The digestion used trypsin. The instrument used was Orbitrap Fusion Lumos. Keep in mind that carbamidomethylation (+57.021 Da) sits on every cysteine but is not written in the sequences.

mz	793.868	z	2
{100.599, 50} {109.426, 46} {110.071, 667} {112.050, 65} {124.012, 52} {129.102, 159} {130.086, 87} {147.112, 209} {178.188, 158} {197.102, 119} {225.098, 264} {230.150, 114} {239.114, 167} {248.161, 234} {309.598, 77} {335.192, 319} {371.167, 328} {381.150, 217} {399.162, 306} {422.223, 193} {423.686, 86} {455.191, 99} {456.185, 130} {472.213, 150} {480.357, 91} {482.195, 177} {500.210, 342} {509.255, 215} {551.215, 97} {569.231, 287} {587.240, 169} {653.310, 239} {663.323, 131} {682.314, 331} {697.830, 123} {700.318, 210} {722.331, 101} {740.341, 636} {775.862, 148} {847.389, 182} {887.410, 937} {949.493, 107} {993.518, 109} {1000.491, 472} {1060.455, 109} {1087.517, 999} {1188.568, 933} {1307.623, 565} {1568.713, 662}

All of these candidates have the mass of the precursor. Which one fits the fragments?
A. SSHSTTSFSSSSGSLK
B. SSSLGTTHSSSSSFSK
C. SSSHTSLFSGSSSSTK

C.

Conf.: almost certain
Explained peaks: H immonium (110.071), y1-H2O (129.102), y1-NH3 (130.086), y1 (147.112), int(SH-CO) (197.102), int(SH) (225.098), y2-H2O (230.150), int(HT) (239.114), y2 (248.161), y3 (335.192), a4 (371.167), b4-H2O (381.150), b4 (399.162), y4 (422.223), a5 (472.213), b5-H2O (482.195), b5 (500.210), y5 (509.255), b6-H2O (569.231), b6 (587.240), y7 (653.310), y13++ (663.323), b7-H2O (682.314), y14-H2O++ (697.830), b7 (700.318), y8-H2O (722.331), y8 (740.341), b8 (847.389), y9 (887.410), y10 (1000.491), b11-H2O (1060.455), y11 (1087.517), y12 (1188.568), y13-H2O (1307.623)